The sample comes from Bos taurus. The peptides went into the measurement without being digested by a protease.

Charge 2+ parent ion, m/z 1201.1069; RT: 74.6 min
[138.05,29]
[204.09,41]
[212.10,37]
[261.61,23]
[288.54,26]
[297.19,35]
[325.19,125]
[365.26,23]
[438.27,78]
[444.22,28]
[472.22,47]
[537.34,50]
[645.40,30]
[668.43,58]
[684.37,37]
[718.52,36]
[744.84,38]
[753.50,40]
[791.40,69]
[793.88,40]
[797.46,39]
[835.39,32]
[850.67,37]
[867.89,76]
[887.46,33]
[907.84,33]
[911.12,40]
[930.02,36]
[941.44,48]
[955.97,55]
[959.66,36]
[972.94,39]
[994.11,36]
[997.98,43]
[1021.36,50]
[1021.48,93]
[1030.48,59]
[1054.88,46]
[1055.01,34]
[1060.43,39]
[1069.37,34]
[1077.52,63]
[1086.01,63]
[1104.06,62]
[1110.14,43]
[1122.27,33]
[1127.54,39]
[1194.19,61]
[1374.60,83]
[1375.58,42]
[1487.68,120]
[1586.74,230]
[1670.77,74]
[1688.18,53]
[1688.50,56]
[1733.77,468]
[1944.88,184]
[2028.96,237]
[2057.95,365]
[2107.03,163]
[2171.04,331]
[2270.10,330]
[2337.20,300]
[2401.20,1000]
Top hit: (pyro)-QPDKSRGQESDYIVM(ox)PNILVL (very likely, 90%)
Elemental formula: C105H169N27O35S | Error: -0.1 ppm | Intensity explained: 62% | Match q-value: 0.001 | Protein match: Scavenger receptor class B member 1 (SCARB1, O18824) | Position in protein: 122-142 | Species: Bos taurus
Interpreted peaks:
  668.43 y6
  1374.60 b12
  1487.68 b13
  1586.74 b14
  793.88 b14^2
  1733.77 b15
  1944.88 b17
  972.94 b17^2
  2057.95 b18
  2171.04 b19
  1086.01 b19^2
  2270.10 b20
  2107.03 b19-64
  1077.52 b19-17^2
  2401.20 prec
  325.19 internal-PNI
  438.27 internal-PNIL
  472.22 internal-M(ox)PNI
  537.34 internal-PNILV